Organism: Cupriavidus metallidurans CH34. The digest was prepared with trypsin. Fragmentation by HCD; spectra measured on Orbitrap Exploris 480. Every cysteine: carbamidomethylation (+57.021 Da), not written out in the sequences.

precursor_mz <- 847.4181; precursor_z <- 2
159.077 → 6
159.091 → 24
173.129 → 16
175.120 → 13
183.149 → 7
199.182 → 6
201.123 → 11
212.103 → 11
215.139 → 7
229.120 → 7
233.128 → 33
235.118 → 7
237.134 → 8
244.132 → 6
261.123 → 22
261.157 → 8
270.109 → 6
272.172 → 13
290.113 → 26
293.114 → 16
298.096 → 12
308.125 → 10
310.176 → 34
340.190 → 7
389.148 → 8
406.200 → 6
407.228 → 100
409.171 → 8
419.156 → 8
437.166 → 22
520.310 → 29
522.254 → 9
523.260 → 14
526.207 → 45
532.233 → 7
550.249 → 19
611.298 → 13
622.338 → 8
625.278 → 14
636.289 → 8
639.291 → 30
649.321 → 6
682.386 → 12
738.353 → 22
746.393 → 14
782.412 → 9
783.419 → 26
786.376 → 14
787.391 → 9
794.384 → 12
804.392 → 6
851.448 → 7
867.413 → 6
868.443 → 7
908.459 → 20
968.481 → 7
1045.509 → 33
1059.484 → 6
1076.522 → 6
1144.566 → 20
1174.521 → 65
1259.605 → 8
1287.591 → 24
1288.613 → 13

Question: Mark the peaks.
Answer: 233.128 [internal PY-CO] | 237.134 [internal VH] | 261.123 [internal PY] | 290.113 [b3-H2O] | 293.114 [internal YE] | 298.096 [internal HC] | 308.125 [b3] | 310.176 [y2] | 389.148 [internal CLD] | 406.200 [internal YEL] | 407.228 [y3] | 409.171 [a4] | 419.156 [b4-H2O] | 437.166 [b4] | 520.310 [y4] | 522.254 [a5] | 523.260 [y8^2] | 526.207 [internal HCLD] | 532.233 [b5-H2O] | 550.249 [b5] | 649.321 [b6] | 786.376 [b7] | 908.459 [y7] | 1045.509 [y8] | 1059.484 [b9] | 1144.566 [y9] | 1174.521 [b10] | 1259.605 [a11] | 1287.591 [b11]

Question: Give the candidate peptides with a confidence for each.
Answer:
- GSYELVHCLDIPYK (near certain)

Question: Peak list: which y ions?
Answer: y2, y3, y4, y7, y8 and y9.